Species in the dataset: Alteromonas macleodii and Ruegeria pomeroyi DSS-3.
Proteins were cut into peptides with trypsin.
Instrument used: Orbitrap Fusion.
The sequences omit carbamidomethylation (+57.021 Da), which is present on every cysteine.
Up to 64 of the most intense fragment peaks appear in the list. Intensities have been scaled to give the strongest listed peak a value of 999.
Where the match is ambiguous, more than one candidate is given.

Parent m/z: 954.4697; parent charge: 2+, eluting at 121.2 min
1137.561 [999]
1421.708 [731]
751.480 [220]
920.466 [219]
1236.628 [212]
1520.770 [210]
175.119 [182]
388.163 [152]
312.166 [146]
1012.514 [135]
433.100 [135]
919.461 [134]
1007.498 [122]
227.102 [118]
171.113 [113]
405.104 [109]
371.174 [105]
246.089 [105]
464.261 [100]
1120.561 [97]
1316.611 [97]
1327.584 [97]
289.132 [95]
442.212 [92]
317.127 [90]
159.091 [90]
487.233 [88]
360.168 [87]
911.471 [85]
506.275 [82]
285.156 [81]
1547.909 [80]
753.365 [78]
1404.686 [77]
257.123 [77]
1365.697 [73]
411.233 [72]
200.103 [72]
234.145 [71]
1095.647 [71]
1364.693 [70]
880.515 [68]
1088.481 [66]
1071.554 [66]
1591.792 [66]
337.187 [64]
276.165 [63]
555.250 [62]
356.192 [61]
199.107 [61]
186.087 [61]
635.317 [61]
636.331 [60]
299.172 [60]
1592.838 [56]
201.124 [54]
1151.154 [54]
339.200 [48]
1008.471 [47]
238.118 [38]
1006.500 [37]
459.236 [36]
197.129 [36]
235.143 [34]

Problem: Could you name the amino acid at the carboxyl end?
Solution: R, arginine.

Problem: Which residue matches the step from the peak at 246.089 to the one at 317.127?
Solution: That is a gap of 71.038, so it matches alanine (A) (residue mass 71.037).

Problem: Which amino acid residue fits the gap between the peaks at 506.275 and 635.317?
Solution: The distance between the peaks is 129.042, which fits the residue mass of glutamate (E), 129.043.

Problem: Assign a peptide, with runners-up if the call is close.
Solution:
1. GMGAAVGQVPEYIEMVTR [almost certain, 99%]

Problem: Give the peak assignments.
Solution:
y1	175.12
y2	276.17
y4	506.28
y5	635.32
y7	911.47
y9	1137.56
y10	1236.63
y11	1364.69
y12	1421.71
y13	1520.77
b3	246.09
b4	317.13
b5	388.16
b6	487.23
y12-NH3	1404.69
b9-H2O	753.37
a4	289.13
a5	360.17
a6	459.24
internal AV	171.11
internal GQ	186.09
internal VP	197.13
internal PE-CO	199.11
internal GAA	200.10
internal VT	201.12
internal PE	227.10
internal VGQ	285.16
internal GAAV	299.17
internal AVGQ	356.19
y11 M+1	1365.70

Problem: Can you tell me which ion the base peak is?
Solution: Ion y9 is the peak at m/z 1137.561: the last 9 residues (PEYIEMVTR), charge 1+.

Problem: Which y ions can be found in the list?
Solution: y1, y2, y4, y5, y7, y9, y10, y11, y12 and y13.

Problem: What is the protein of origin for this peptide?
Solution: dihydrouracil dehydrogenase (NAD(+)) (SPO1777, Q5LSJ1, Ruegeria pomeroyi), residues 147 to 164.